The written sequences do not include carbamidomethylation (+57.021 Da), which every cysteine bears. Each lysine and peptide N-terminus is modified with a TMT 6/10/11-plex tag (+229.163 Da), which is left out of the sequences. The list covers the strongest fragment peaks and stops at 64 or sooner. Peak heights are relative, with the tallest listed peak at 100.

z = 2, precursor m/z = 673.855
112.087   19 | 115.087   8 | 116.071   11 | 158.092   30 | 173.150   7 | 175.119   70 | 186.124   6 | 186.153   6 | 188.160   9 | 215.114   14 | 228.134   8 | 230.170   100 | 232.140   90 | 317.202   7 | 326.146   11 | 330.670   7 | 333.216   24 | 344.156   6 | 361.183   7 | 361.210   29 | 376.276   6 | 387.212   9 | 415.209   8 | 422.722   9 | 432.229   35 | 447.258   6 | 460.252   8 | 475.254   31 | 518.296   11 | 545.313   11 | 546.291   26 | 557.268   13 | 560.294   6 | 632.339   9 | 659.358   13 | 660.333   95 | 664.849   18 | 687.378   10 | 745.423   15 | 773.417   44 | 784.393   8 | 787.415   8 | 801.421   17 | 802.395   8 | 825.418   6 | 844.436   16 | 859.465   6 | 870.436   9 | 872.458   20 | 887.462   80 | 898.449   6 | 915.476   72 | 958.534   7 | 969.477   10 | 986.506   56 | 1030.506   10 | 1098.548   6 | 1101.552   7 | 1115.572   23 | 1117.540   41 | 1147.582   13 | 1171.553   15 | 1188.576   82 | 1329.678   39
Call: MNANINVEGR (99%)
Mods: only the fixed ones | Elemental formula: C52[13C]4H96N17[15N]O18S | Bond coverage: 9 of 9 | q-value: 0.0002 | Protein's organism: Staphylococcus aureus | Residues the ladder does not order: none
Peak identities: 112.087 (immonium R-NH3), 158.092 (y(1)-NH3), 175.119 (y(1)), 215.114 (y(2)-NH3), 228.134 (internal NI), 230.170 (cleaved tag), 232.140 (y(2)), 333.216 (a(1)), 344.156 (y(3)-NH3), 361.183 (y(3)), 361.210 (b(1)), 447.258 (a(2)), 460.252 (y(4)), 475.254 (b(2)), 518.296 (a(3)), 546.291 (b(3)), 557.268 (y(5)-NH3), 632.339 (a(4)), 660.333 (b(4)), 664.849 (prec-H2O 2+), 687.378 (y(6)), 745.423 (a(5)), 773.417 (b(5)), 784.393 (y(7)-NH3), 801.421 (y(7)), 859.465 (a(6)), 870.436 (b(6)-NH3), 872.458 (y(8)), 887.462 (b(6)), 969.477 (y(9)-NH3), 986.506 (y(9)), 1098.548 (b(8)-NH3), 1115.572 (b(8))

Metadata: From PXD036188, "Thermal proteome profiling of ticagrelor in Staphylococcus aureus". Source organism: Staphylococcus aureus. Conditions of this sample: tmt mix: ticagrelor doses and temperatures (2D thermal proteome profiling). Digestion protease: trypsin. MS instrument: Q Exactive.